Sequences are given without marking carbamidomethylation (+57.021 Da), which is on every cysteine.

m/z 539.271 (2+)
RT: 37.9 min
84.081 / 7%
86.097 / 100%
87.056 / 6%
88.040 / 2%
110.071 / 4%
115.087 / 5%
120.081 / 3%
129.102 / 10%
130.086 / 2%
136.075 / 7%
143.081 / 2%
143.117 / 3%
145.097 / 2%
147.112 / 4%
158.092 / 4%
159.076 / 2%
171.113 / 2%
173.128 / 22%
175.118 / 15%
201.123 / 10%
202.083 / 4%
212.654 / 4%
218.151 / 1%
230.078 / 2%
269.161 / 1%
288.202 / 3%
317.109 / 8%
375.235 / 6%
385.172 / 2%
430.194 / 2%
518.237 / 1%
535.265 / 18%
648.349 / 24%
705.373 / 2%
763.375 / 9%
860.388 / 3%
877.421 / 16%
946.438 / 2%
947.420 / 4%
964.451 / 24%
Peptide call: ISNDLCSLR [99%]
Formula: C43H76N14O16S; Backbone bonds with an ion: 8 of 8; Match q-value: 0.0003; Measured neutral mass: 1076.527 Da; Residues whose order the peaks leave open: none
Peak assignments: 86.097 is imm. L/I; 87.056 is imm. N; 88.040 is imm. D; 158.092 is y(1)-NH3; 173.128 is a(2); 175.118 is y(1); 201.123 is b(2); 202.083 is int(SN); 230.078 is int(ND); 288.202 is y(2); 317.109 is int(SND); 375.235 is y(3); 430.194 is b(4); 518.237 is y(4)-NH3; 535.265 is y(4); 648.349 is y(5); 763.375 is y(6); 860.388 is y(7)-NH3; 877.421 is y(7); 946.438 is y(8)-H2O; 947.420 is y(8)-NH3; 964.451 is y(8)

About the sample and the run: Sample origin: Hyphomicrobium sp. MC8b. The digesting enzyme was trypsin. Data acquired on Q Exactive HF.